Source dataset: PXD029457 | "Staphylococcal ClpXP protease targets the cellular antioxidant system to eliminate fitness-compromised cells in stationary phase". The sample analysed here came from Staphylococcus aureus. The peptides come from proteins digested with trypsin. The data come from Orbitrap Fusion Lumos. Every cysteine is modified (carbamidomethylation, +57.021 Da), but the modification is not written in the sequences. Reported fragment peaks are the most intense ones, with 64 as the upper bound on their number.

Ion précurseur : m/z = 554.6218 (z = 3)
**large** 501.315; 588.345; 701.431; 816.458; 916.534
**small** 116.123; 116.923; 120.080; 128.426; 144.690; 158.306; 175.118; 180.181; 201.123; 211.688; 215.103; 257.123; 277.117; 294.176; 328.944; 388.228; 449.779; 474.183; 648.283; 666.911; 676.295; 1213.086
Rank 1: VDFENAAVDLSLNVR
Match confidence: very high
PTMs: none | Monoisotopic mass: 1660.8420 Da | Explained intensity: 72% | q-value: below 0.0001 | Residues the ladder does not order: V1-D2, F3-A6, A7-V8, N13-V14
Annotation: 175.118: y1; 388.228: y3; 501.315: y4; 588.345: y5; 701.431: y6; 816.458: y7; 215.103: b2; 676.295: b6; 201.123: int(LS); 257.123: int(NAA); 277.117: int(FE); 120.080: Imm-F